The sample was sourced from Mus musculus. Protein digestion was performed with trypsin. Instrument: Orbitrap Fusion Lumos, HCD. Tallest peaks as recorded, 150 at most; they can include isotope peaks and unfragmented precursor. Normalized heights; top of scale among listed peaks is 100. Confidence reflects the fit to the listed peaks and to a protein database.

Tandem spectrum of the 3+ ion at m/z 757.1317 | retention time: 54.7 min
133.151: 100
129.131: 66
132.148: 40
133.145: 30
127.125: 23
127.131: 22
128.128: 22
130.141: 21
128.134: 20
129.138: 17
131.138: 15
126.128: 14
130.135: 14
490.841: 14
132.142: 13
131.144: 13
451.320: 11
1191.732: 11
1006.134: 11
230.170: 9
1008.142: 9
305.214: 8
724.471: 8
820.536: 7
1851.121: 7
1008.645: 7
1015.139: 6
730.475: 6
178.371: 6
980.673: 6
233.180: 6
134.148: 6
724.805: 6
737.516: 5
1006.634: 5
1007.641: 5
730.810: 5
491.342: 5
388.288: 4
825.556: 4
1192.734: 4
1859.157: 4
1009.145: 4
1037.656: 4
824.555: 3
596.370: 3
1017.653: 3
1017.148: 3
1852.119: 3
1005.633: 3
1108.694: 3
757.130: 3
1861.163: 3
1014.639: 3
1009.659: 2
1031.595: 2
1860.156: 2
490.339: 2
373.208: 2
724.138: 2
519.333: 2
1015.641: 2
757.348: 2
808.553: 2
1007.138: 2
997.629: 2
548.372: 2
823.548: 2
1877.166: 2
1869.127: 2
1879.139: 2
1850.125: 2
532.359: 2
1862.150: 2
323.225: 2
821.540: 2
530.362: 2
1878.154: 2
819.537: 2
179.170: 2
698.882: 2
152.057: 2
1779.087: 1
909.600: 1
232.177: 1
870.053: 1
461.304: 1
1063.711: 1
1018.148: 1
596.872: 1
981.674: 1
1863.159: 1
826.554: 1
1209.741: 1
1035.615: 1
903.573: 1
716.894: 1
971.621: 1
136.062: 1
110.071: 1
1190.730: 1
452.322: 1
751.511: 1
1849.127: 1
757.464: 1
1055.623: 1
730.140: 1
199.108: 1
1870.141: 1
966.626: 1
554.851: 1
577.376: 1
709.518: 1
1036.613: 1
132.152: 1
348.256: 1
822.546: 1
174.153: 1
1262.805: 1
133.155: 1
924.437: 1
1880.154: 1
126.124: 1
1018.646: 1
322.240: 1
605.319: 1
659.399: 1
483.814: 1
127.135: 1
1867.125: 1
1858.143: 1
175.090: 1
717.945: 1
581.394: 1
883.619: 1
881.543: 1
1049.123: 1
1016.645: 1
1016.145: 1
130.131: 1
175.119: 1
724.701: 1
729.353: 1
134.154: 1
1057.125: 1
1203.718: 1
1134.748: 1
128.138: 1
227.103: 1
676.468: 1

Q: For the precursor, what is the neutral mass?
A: Neutral mass = 3 × (m/z − 1.00728) = 2268.373 Da.

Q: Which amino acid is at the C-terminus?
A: Lysine, symbol K.

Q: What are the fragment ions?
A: y1 (451.32); y2 (883.62); y3 (980.67); y3^2 (490.84); b1 (737.52); b2 (808.55); b3 (909.60); b4 (966.63); b4^2 (483.81); b5 (1037.66); b5^2 (519.33); b6 (1108.69); b6^2 (554.85); y4-H3PO4 (1063.71); y4-H3PO4^2 (532.36); y5-H3PO4 (1134.75); y7-H3PO4 (1262.81); y9-H3PO4^2 (717.95); b7-H3PO4 (1191.73); b7-H3PO4^2 (596.37); a1 (709.52); a5 (1009.66); p-H3PO4^3 (724.47); p^3 (757.13); tag ion (305.21); reporter ion (126.12); reporter ion (126.13); reporter ion (127.13); reporter ion (127.13); reporter ion (127.14); reporter ion (128.13); reporter ion (128.13); reporter ion (128.14); reporter ion (129.13); reporter ion (129.14); reporter ion (130.13); reporter ion (130.14); reporter ion (130.14); reporter ion (131.14); reporter ion (131.14); reporter ion (132.14); reporter ion (132.15); reporter ion (132.15); reporter ion (133.15); reporter ion (133.15); reporter ion (133.16); reporter ion (134.15); reporter ion (134.15); y1 13C (452.32); y3^2 13C (491.34); b7-H3PO4^2 13C (596.87); p-H3PO4^3 13C (724.81); p^3 13C (757.46); y3 13C (981.67); b7-H3PO4 13C (1192.73)

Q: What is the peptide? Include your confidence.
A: [TMTpro]-K[TMTpro]ATGAAT[Phospho]PK[TMTpro]K[TMTpro] - very high

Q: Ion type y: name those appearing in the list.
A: y1, y2 and y3.

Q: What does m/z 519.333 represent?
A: That's b5^2 at m/z 519.333, in other words the first 5 residues (KATGA), charge 2+.